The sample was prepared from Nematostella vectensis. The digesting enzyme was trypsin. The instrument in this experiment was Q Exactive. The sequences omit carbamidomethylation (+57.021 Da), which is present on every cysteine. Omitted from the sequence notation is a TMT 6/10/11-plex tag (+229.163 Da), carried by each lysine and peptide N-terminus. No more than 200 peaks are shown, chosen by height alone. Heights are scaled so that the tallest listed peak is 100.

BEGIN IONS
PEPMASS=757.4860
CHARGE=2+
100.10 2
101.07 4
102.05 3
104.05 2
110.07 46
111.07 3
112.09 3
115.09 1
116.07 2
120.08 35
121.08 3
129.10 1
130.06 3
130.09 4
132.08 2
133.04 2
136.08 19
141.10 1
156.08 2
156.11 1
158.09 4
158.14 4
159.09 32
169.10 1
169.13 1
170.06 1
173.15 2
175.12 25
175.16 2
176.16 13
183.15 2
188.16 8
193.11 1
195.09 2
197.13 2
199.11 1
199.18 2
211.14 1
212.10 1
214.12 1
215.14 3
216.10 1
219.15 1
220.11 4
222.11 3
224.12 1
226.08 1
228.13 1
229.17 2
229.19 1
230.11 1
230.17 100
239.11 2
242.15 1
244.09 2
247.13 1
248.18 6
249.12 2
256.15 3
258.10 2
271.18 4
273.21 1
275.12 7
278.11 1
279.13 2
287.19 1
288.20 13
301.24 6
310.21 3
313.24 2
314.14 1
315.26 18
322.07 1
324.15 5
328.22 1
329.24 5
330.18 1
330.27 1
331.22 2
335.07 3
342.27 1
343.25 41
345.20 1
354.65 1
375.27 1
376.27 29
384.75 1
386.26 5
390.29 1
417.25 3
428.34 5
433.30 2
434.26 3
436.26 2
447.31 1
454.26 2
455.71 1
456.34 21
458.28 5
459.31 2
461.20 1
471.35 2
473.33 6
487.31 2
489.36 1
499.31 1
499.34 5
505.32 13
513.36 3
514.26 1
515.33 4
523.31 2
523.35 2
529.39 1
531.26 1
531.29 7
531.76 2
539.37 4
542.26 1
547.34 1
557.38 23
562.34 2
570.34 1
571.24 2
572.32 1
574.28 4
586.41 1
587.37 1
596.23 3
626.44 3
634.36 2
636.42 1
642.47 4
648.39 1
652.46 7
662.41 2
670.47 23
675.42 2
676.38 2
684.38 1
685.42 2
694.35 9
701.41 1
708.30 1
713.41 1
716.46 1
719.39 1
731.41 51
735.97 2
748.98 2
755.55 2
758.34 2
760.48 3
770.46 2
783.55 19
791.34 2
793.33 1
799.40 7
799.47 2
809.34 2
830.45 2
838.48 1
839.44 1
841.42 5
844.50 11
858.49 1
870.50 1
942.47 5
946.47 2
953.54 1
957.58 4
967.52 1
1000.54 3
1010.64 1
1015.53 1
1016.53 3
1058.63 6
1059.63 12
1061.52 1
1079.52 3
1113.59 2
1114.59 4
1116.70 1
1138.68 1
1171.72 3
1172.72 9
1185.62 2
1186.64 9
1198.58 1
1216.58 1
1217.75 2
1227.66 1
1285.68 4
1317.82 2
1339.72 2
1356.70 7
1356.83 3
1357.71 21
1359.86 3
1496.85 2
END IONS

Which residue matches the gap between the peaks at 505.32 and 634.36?
Gap 129.04: glutamate (E), residue mass 129.04.

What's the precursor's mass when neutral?
It is 1512.957 Da, since (m/z − 1.00728) × 2 gives that value.

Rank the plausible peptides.
LITLLPEEK [0.99]

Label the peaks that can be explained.
102.05 [imm. E], 230.17 [tag ion], 310.21 [int ITL-H2O], 315.26 [a1], 328.22 [int ITL], 343.25 [b1], 376.27 [y1], 428.34 [a2], 456.34 [b2], 487.31 [y2-H2O], 505.32 [y2], 529.39 [a3], 539.37 [b3-H2O], 557.38 [b3], 634.36 [y3], 642.47 [a4], 652.46 [b4-H2O], 670.47 [b4], 713.41 [y4-H2O], 731.41 [y4], 755.55 [a5], 783.55 [b5], 844.50 [y5], 957.58 [y6], 1058.63 [y7], 1138.68 [b8], 1171.72 [y8]

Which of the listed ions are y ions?
y1, y2, y3, y4, y5, y6, y7 and y8.

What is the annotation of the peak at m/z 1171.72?
The ion y8 gives the peak at m/z 1171.72; it corresponds to the last 8 residues (ITLLPEEK), charge 1+.

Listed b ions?
b1, b2, b3, b4, b5 and b8.

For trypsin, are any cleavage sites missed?
Zero.